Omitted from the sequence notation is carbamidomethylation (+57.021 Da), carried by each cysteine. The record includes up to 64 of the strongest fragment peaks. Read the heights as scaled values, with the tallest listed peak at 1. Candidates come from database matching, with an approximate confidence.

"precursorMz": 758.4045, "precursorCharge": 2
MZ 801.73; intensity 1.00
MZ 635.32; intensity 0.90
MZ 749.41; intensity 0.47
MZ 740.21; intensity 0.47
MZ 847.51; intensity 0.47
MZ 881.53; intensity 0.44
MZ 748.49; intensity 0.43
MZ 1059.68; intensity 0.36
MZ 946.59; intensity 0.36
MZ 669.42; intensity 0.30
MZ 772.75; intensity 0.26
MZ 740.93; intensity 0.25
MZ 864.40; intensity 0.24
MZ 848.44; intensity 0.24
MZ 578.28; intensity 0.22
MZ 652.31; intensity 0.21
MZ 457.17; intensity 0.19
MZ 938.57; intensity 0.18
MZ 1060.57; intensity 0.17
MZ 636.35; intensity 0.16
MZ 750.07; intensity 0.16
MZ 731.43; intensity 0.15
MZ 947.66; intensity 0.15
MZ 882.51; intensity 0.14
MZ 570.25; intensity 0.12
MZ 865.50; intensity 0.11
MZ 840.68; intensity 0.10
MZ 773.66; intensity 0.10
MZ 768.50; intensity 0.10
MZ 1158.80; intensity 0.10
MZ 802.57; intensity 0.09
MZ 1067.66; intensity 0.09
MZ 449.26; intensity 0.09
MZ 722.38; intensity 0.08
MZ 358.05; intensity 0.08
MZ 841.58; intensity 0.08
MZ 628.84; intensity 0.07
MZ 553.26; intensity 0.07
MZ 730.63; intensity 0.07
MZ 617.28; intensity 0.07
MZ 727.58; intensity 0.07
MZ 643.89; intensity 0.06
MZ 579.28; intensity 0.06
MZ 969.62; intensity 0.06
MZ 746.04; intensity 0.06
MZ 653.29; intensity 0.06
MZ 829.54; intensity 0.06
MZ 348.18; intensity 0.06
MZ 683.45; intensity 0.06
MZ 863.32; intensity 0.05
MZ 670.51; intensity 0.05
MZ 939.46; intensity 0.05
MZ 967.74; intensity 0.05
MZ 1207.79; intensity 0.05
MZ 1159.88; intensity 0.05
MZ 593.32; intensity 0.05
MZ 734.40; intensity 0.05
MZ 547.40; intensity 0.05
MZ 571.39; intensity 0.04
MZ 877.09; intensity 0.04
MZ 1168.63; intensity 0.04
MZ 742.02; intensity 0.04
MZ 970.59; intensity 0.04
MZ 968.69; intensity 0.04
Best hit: DNQVLVVIGETGSGK (0.99)
Molecular formula: C64H110N18O24; Mass error: +0.3 ppm; Bond coverage: 10 of 14; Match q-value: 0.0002; Residues whose order the peaks leave open: D1-N2, G12-K15
Annotated peaks: y4+ (348.18) | b3+ (358.05) | y5+ (449.26) | b4+ (457.17) | b5-NH3+ (553.26) | b5+ (570.25) | b5+ M+1 (571.39) | y6+ (578.28) | y6+ M+1 (579.28) | y7-H2O+ (617.28) | y7+ (635.32) | y7+ M+1 (636.35) | y13++ (643.89) | b6-NH3+ (652.31) | b6-NH3+ M+1 (653.29) | b6+ (669.42) | b6+ M+1 (670.51) | y8-NH3+ (731.43) | y8+ (748.49) | precursor-H2O++ (749.41) | b7+ (768.50) | y9-H2O+ (829.54) | y9+ (847.51) | y9+ M+1 (848.44) | b8+ (881.53) | b8+ M+1 (882.51) | b9+ (938.57) | b9+ M+1 (939.46) | y10+ (946.59) | y10+ M+1 (947.66) | y11+ (1059.68) | y11+ M+1 (1060.57) | b10+ (1067.66) | y12+ (1158.80) | y12+ M+1 (1159.88) | b11+ (1168.63) | b12-H2O+ (1207.79)

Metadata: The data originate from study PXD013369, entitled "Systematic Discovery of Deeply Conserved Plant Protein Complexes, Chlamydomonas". The origin of the sample is Chlamydomonas reinhardtii. Conditions of this sample: run type: fraction series; strain: UTEX 2337 (cell wall-less); material: whole cells; extract: nuclear extract (CelLytic PN kit); method: size exclusion fractionation (BioSep-SEC-s4000), Orbitrap Fusion; fraction: 27. The protein sample was treated with trypsin for digestion. Expect fragment mass errors of up to 0.5 m/z.